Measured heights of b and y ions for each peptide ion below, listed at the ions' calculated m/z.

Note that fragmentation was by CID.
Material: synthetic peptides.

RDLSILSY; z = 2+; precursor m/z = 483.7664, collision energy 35
182.081:43 <y1+>, 269.113:72 <y2+>, 349.713:4 <b6++>, 382.197:21 <y3+>, 385.219:2 <b3+>, 393.229:30 <b7++>, 472.251:4 <b4+>, 495.281:2 <y4+>,
582.313:1 <y5+>, 585.336:30 <b5+>, 698.420:100 <b6+>, 785.452:81 <b7+>

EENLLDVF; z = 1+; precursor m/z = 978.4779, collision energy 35
486.219:5 <b4+>, 493.266:1 <y4+>, 599.304:10 <b5+>, 714.330:17 <b6+>, 720.393:2 <y6+>, 813.399:100 <b7+>

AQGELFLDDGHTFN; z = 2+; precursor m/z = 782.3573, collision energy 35
257.124:1 <b3+>, 280.129:3 <y2+>, 381.177:3 <y3+>, 386.167:8 <b4+>, 499.251:15 <b5+>, 518.236:7 <y4+>, 575.257:18 <y5+>, 589.777:3 <y10++>,
642.796:12 <b12++>, 646.320:24 <b6+>, 682.810:11 <y12++>, 690.284:39 <y6+>, 716.331:74 <b13++>, 746.839:6 <y13++>, 759.404:38 <b7+>, 805.311:73 <y7+>,
874.430:20 <b8+>, 918.395:94 <y8+>, 989.457:13 <b9+>, 1046.479:4 <b10+>, 1065.464:100 <y9+>, 1178.548:44 <y10+>, 1183.538:12 <b11+>, 1284.585:11 <b12+>,
1307.590:5 <y11+>, 1364.612:53 <y12+>, 1431.654:4 <b13+>

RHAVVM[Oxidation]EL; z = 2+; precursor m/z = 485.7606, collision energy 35
261.145:3 <y2+>, 282.174:2 <b5++>, 294.167:6 <b2+>, 355.692:20 <b6++>, 365.204:6 <b3+>, 408.180:25 <y3+>, 420.213:100 <b7++>, 464.273:30 <b4+>,
507.248:10 <y4+>, 563.341:28 <b5+>, 606.317:2 <y5+>, 677.354:4 <y6+>, 710.377:26 <b6+>, 839.419:4 <b7+>

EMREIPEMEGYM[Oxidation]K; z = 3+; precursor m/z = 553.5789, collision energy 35
257.620:1 <y4++>, 261.090:3 <b2+>, 294.148:3 <y2+>, 322.141:3 <y5++>, 330.163:4 <b5++>, 378.689:6 <b6++>, 387.662:18 <y6++>, 417.191:9 <b3+>,
443.210:15 <b7++>, 452.183:2 <y7++>, 457.212:8 <y3+>, 500.709:100 <y8++>, 508.731:26 <b8++>, 514.233:39 <y4+>, 546.234:11 <b4+>, 573.252:15 <b9++>,
601.763:3 <b10++>, 643.276:35 <y5+>, 659.318:37 <b5+>, 683.294:1 <b11++>, 699.823:4 <y11++>, 756.371:5 <b6+>, 765.344:3 <y12++>, 774.316:26 <y6+>,
885.413:11 <b7+>, 903.359:7 <y7+>, 1000.411:10 <y8+>, 1016.454:2 <b8+>

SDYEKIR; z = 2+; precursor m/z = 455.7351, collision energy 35
175.119:8 <y1+>, 203.066:5 <b2+>, 288.203:11 <y2+>, 354.706:100 <y5++>, 366.130:5 <b3+>, 412.219:19 <y6++>, 416.298:27 <y3+>, 495.172:4 <b4+>,
545.341:23 <y4+>, 623.267:1 <b5+>, 708.404:20 <y5+>, 736.351:5 <b6+>

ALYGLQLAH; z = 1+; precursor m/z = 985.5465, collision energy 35
340.198:5 <y3+>, 405.213:6 <b4+>, 468.257:9 <y4+>, 518.297:16 <b5+>, 581.341:4 <y5+>, 638.362:21 <y6+>, 646.356:25 <b6+>, 759.440:49 <b7+>,
801.425:35 <y7+>, 830.477:100 <b8+>, 914.509:6 <y8+>

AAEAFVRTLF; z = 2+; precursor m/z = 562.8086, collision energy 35
166.086:9 <y1+>, 272.124:7 <b3+>, 279.170:5 <y2+>, 343.161:11 <b4+>, 373.203:2 <b7++>, 380.218:6 <y3+>, 391.732:2 <y6++>, 423.727:15 <b8++>,
427.250:2 <y7++>, 480.269:85 <b9++>, 490.230:25 <b5+>, 491.771:20 <y8++>, 527.290:34 <y9++>, 536.319:100 <y4+>, 589.298:20 <b6+>, 635.388:37 <y5+>,
745.399:23 <b7+>, 782.456:37 <y6+>, 846.447:30 <b8+>, 853.493:14 <y7+>, 959.531:65 <b9+>, 982.536:5 <y8+>

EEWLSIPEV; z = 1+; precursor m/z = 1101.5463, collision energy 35
344.182:3 <y3+>, 445.172:7 <b3+>, 457.266:3 <y4+>, 544.298:1 <y5+>, 558.256:9 <b4+>, 645.288:9 <b5+>, 758.372:100 <b6+>, 843.461:3 <y7+>,
984.467:9 <b8+>